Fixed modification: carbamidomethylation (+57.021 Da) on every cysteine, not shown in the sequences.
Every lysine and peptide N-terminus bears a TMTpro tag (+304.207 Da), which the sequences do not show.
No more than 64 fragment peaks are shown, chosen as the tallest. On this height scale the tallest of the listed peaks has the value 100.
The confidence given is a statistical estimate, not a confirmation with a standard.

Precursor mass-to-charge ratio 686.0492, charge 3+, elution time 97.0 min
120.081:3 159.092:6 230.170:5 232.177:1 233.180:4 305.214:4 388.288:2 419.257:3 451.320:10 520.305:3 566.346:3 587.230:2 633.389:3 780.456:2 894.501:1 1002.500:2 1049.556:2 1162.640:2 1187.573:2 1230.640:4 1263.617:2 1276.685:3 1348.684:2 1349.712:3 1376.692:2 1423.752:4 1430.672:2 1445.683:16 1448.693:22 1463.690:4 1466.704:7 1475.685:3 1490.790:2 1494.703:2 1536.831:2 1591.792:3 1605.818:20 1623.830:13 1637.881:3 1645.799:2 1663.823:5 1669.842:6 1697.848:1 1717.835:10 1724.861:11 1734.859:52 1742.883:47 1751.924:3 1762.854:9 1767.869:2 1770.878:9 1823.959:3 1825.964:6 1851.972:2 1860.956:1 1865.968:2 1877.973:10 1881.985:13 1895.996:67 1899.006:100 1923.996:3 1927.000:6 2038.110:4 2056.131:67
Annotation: no ion series assigned
Match: no confident match

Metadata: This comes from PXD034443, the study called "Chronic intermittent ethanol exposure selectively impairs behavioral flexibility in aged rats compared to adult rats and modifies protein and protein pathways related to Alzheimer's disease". The sample originates from Rattus norvegicus. Sample conditions: material: hippocampus; time: aged (70 weeks old at start); tmt mix: ethanol gavage and water gavage rats; fraction: 22. Enzyme: trypsin. What were the spectra measured on? Q Exactive HF.